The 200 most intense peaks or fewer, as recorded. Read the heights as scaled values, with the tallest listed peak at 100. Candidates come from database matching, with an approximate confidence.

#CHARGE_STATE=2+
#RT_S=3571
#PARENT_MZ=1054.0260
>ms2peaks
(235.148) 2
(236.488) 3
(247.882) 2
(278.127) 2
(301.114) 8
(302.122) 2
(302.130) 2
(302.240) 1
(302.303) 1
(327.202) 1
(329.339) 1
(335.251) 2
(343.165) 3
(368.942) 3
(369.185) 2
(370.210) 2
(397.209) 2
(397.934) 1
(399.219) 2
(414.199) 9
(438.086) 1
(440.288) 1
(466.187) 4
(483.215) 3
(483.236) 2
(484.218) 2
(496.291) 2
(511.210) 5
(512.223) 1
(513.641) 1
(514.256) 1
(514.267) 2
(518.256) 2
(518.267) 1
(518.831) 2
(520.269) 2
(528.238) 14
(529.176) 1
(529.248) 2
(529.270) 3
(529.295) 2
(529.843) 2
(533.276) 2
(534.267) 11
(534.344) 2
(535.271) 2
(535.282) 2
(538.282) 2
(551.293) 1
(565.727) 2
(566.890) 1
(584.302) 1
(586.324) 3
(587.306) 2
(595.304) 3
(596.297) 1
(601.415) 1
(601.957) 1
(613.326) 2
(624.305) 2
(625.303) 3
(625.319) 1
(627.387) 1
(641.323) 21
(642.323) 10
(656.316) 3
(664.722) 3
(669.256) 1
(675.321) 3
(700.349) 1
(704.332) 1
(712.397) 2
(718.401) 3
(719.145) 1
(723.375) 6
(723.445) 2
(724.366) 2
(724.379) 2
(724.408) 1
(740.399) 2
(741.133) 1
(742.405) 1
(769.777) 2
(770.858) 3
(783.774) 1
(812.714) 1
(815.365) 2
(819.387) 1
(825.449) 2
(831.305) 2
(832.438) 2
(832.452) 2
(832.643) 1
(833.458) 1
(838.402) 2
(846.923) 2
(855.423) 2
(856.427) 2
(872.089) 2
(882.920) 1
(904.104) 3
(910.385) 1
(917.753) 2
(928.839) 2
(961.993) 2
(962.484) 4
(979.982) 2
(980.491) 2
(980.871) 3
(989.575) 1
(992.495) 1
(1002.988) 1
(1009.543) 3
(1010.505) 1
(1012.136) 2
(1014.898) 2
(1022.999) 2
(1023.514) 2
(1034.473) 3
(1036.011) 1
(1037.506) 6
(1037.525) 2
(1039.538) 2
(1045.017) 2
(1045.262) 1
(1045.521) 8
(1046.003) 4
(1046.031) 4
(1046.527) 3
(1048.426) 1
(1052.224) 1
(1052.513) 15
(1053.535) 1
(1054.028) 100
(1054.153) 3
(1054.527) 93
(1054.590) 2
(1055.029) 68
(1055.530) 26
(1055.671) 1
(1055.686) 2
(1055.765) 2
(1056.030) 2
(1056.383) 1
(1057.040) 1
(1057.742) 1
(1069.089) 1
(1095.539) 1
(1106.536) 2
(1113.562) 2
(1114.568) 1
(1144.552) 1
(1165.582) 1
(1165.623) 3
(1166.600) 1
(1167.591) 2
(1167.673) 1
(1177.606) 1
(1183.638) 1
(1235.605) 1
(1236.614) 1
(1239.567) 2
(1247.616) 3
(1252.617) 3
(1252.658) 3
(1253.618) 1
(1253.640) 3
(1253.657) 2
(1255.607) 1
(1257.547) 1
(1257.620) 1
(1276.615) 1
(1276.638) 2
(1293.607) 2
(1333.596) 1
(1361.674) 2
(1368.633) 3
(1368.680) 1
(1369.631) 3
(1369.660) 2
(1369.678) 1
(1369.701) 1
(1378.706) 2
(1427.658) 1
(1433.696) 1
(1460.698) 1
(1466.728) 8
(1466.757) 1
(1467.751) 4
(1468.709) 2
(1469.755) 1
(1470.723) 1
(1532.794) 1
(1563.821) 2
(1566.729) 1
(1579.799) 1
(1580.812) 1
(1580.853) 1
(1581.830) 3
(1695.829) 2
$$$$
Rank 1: [Carbamidomethyl]-GADLNLVDSLGYNALHYSK 70%; else none of these 30%
Neutral mass: 2106.037 Da
Matched peaks: 301.11 = b3; 327.20 = int(NLV); 343.17 = int(DLN); 397.21 = y3; 414.20 = b4; 440.29 = int(LNLV); 511.21 = b5-NH3; 518.26 = y9-NH3++; 528.24 = b5; 534.27 = y4; 535.27 = y4 M+1; 624.31 = b6-NH3; 641.32 = b6; 642.32 = b6 M+1; 675.32 = y12-H2O++; 712.40 = a7; 718.40 = y6; 723.38 = b7-NH3; 724.38 = b7-NH3 M+1; 740.40 = b7; 832.44 = y7; 838.40 = b8-NH3; 846.92 = b16-H2O++; 855.42 = b8; 1037.53 = b10-H2O; 1045.02 = precursor-H2O++; 1045.52 = precursor-NH3++; 1046.03 = precursor-NH3++ M+1; 1046.53 = precursor-NH3++ M+2; 1054.03 = precursor++; 1054.53 = precursor++ M+1; 1055.03 = precursor++ M+2; 1055.53 = precursor++ M+3; 1095.54 = b11-NH3; 1165.62 = y10; 1235.61 = y11-NH3; 1236.61 = y11-NH3 M+1; 1252.62 = y11; 1253.62 = y11 M+1; 1257.62 = b12-H2O; 1460.70 = b14; 1466.73 = y13; 1579.80 = y14; 1580.81 = y14 M+1

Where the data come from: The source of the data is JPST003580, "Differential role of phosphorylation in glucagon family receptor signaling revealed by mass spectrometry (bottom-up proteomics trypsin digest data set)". This sample is of Homo sapiens origin. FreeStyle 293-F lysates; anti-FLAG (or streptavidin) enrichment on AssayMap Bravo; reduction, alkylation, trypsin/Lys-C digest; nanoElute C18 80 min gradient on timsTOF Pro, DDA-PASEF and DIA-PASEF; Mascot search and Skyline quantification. The sample: strain: FreeStyle 293-F; material: cells; treatment: vehicle (DMSO); time: 10 min. The protease used was trypsin.